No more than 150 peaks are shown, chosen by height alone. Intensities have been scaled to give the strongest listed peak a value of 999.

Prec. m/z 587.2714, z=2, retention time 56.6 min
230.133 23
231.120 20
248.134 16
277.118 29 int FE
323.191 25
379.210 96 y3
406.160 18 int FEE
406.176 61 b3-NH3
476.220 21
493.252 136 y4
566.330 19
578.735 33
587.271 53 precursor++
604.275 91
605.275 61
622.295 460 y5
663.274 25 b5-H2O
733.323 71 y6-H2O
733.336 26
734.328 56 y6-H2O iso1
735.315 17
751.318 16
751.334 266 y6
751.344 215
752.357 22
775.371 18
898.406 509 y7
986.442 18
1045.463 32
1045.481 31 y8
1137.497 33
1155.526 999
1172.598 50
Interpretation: QFFEENGFR [0.99]
Mods: none; Error: +2.7 ppm; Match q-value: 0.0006; Measured neutral mass: 1172.528 Da

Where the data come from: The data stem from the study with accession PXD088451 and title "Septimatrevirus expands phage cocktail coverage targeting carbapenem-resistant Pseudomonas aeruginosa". The sample was digested using trypsin. Tandem mass spectra were obtained on timsTOF HT.